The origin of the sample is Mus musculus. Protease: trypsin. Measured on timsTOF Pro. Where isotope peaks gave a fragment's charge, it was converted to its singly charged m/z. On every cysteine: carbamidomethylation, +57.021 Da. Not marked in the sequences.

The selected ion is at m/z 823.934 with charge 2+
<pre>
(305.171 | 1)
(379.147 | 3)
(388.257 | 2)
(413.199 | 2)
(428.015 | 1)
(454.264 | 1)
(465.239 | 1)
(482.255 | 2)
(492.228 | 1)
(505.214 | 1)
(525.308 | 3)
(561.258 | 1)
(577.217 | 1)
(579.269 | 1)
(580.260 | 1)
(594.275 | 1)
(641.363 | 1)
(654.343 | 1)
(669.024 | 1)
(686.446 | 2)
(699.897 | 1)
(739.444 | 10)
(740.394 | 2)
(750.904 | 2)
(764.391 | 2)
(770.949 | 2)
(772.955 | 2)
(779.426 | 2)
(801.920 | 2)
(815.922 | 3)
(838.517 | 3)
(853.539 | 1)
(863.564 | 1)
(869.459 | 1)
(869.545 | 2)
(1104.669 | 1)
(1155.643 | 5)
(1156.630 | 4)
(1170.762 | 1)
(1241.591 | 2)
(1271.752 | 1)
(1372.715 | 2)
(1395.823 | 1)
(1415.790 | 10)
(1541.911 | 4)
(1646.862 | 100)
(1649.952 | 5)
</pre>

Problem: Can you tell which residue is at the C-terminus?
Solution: It is lysine (K).

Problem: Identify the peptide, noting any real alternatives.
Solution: ACFLSETVK[hydroxyisobutyryl]HLQK
Certainty: 0.90

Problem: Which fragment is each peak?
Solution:
- 1646.86: precursor
- 1415.79: y11
- 739.44: y5
- 1155.64: y9
- 525.31: y4
- 838.52: y6
- 379.15: b3
- 1372.72: b11
- 1241.59: b10-H2O
- 388.26: y3
- 561.26: b5-H2O
- 699.90: y11-NH3++
- 492.23: b4
- 579.27: b5